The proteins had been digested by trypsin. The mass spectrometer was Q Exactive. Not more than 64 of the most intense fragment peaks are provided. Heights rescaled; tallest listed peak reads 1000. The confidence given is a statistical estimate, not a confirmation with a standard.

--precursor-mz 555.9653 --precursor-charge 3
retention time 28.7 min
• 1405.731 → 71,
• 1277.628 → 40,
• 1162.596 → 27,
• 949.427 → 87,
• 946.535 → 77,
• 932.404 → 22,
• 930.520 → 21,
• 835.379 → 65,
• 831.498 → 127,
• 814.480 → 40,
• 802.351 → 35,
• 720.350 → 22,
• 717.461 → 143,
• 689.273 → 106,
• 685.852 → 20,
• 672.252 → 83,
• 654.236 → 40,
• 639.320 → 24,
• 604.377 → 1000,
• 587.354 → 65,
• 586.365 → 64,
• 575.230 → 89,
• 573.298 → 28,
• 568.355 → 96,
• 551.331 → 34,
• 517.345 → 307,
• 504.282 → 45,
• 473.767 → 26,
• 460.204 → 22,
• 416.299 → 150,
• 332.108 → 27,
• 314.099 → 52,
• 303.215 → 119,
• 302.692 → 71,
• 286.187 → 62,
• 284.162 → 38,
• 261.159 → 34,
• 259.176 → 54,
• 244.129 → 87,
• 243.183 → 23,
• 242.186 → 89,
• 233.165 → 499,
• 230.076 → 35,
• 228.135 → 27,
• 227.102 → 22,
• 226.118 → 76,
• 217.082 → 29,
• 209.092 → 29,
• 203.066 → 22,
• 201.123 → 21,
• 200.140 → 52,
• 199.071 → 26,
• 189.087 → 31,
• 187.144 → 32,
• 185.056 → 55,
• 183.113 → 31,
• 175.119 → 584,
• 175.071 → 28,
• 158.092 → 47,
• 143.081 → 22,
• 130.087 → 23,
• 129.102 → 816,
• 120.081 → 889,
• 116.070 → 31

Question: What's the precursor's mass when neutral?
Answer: M = (m/z − 1.00728) × 3 = 1664.874 Da.

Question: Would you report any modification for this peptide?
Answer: No modification to report.

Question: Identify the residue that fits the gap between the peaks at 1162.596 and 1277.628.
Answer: For a gap of 115.032, the match is aspartate (D), with residue mass 115.027.

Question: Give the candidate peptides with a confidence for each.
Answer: FLKDSEDNLSTLKR, firm, 99%

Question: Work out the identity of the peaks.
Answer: 175.119: y1, 303.215: y2, 416.299: y3, 517.345: y4, 259.176: y4²⁺, 604.377: y5, 302.692: y5²⁺, 717.461: y6, 831.498: y7, 946.535: y8, 473.767: y8²⁺, 1162.596: y10, 1277.628: y11, 639.320: y11²⁺, 1405.731: y12, 261.159: b2, 504.282: b4, 720.350: b6, 835.379: b7, 949.427: b8, 158.092: y1-NH3, 286.187: y2-NH3, 200.140: y3-NH3²⁺, 586.365: y5-H2O, 587.354: y5-NH3, 814.480: y7-NH3, 244.129: b4-NH3²⁺, 573.298: b5-H2O, 932.404: b8-NH3, 233.165: a2, 175.071: int DS-CO, 183.113: int LS-H2O, 185.056: int DS-H2O, 189.087: int ST, 199.071: int SE-H2O, 201.123: int LS, 203.066: int DS, 217.082: int SE, 228.135: int NL, 230.076: int DN, 242.186: int LK, 314.099: int DSE-H2O, 332.108: int DSE, 460.204: int KDSE, 120.081: F immonium

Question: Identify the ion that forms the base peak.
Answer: Peak m/z 604.377 -> y5: the last 5 residues (STLKR), charge 1+.